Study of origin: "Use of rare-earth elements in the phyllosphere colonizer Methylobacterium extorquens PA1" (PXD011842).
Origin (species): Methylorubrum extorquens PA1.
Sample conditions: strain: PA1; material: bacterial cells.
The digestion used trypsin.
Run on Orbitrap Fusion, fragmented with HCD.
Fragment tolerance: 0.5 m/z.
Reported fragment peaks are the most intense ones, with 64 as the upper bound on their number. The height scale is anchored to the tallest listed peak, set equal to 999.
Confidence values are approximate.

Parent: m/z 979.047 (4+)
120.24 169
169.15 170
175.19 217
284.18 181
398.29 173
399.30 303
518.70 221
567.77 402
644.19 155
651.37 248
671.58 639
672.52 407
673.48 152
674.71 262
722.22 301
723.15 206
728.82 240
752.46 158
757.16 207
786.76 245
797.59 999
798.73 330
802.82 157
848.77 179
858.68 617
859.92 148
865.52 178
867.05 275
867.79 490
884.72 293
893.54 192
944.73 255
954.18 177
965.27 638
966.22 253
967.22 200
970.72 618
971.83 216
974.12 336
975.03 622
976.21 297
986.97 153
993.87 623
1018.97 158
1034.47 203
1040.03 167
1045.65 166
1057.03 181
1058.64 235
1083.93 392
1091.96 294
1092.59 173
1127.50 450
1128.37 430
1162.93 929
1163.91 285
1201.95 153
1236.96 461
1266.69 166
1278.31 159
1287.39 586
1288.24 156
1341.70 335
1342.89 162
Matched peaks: 175.19 = y1, 797.59 = y7, 399.30 = y7^2, 944.73 = y8, 1058.64 = y9, 1341.70 = y11, 671.58 = y11^2, 893.54 = b9, 567.77 = b11^2, 802.82 = b15^2, 965.27 = b18^2, 993.87 = b19^2, 1091.96 = b21^2, 1127.50 = b22^2, 1162.93 = b23^2, 865.52 = a9, 722.22 = y12^2 or b21-H2O^3, 120.24 = immonium F, 798.73 = y7 13C, 1342.89 = y11 13C
Proposed peptides:
- VIPARAEGVLQIVTREPVGPVAAFTPWNFPINQAVR | 0.90
Molecular formula: C181H286N50O47
Calculated mass: 3912.1526 Da
Backbone bonds with an ion: 13 of 35
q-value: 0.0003
Precursor neutral mass: 3912.159 Da